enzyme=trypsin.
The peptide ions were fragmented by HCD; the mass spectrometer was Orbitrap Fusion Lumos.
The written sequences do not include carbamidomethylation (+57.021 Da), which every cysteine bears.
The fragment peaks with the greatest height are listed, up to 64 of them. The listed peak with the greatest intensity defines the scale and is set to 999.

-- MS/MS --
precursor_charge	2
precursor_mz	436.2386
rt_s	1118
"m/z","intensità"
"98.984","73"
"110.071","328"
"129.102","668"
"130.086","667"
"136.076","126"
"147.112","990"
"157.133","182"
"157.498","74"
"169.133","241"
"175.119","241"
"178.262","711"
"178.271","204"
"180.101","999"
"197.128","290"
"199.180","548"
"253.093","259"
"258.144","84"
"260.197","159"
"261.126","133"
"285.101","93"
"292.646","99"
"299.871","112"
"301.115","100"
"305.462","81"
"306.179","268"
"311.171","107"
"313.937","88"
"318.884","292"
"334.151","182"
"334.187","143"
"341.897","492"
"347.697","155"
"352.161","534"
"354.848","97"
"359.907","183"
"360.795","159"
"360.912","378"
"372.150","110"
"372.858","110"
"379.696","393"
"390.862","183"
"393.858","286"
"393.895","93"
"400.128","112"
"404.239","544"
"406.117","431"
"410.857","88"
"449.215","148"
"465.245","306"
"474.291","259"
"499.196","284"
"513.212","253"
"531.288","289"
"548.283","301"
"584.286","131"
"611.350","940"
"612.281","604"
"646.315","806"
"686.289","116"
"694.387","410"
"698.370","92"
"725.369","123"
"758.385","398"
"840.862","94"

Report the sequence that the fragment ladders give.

Neutral mass 870.463 Da (precursor m/z 436.2386, 2+).

The y-ion series, read from the C-terminus, with a start of 19.018 (water plus a proton):
y1 147.112: +128.094 = K
y2 260.197: +113.085 = L/I
y4 474.291: +214.094 = a gap that fits D + V (order open)
y5 611.350: +137.059 = H
y6 758.385: +147.035 = M(+15.99)
Step from the final y ion to the whole peptide (MH+): 113.08 = L/I

Starting from a proton (1.007), the b series reads from the N-terminus:
b2 261.126: +260.119 = a gap that fits L/I + M(+15.99), or P + Y (order open)
b4 513.212: +252.086 = a gap that fits D + H (order open)
b5 612.281: +99.069 = V
b6 725.369: +113.088 = L/I
Taking water and the last b ion from MH+ leaves 128.09 = K

The complement of y 474.291 lies 115.03 from b 513.212: D

Spectrum assigned to IM[Oxidation]HDVIK (calc. 870.463 Da). Note that the steps do not separate L from I.

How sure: confident, 99%
Peak identities:
  147.112 y1
  611.350 y5
  129.102 y1-H2O
  130.086 y1-NH3
  612.281 b5
  404.239 prec-CH4SO^2
  352.161 int HDV
  694.387 y6-CH4SO
  758.385 y6
  379.696 y6^2
  110.071 imm H
  465.245 int HDVI
  548.283 b5-CH4SO
  197.128 b2-CH4SO
  499.196 int M[Oxidation]HDV
  306.179 y5^2
  474.291 y4
  513.212 b4
  260.197 y2
  347.697 y6-CH4SO^2
  449.215 b4-CH4SO
  334.187 b3-CH4SO
  261.126 b2
  584.286 a5
  725.369 b6
  400.128 int M[Oxidation]HD